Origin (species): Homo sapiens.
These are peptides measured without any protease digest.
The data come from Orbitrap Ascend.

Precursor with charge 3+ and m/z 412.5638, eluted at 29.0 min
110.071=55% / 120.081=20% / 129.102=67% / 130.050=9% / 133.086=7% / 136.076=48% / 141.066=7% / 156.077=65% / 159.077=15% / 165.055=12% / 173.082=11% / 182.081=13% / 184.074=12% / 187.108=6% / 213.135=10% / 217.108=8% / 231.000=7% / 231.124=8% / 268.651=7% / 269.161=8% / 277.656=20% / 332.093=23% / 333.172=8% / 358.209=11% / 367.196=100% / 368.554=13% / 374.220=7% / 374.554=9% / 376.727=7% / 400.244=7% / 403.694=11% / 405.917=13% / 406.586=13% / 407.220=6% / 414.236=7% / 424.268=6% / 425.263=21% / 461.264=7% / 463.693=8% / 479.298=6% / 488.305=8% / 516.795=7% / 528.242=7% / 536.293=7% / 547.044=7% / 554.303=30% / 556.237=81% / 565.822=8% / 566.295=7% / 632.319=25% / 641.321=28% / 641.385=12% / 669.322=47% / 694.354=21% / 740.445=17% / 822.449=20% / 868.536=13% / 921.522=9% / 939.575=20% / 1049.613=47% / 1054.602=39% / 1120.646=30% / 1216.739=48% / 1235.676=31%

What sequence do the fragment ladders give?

Precursor: m/z 412.5638; charge: 3+; neutral mass: 1234.670 Da.

y series, read from the C-terminus, beginning at water plus a proton (19.018):
y1 182.081: +163.063 = Y
y ion 566.295: +384.214 = a stretch of undetermined residues
y ion 694.354: +128.059 = Q
y ion 822.449: +128.095 = K
y ion 921.522: +99.073 = V
y ion 1049.613: +128.091 = K
y ion 1120.646: +71.033 = A
Gap from the last y ion to MH+: 115.03 = D

b ions: N-terminus first, starting mass one proton (1.007):
b ion 414.236: +413.229 = a stretch of undetermined residues
b ion 939.575: +525.339 = a stretch of undetermined residues
b ion 1054.602: +115.027 = D
What remains between the final b ion and the whole peptide (MH+, less water)? 163.06 = Y

Joining the ladders at b 939.575 and y 566.295: 269.19 = possibly L/I + R

Putting the steps together: DAKVKQ{269.19}DY. This is not a full sequence.

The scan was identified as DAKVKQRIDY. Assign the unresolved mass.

269.19 = RI (calculated 269.185)
Its calculated mass is 1234.667 Da, and the precursor gives 1234.670.

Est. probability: 0.99
Identified fragments: y1 182.081 | y4 566.295 | y5 694.354 | y6 822.449 | y7 921.522 | y7++ 461.264 | y8 1049.613 | y9 1120.646 | y9+++ 374.220 | b4 414.236 | b8 939.575 | b9 1054.602 | y8-NH3++ 516.795 | a2 159.077 | precursor 1235.676 | imm. Y 136.076 | y9+++ isotope 374.554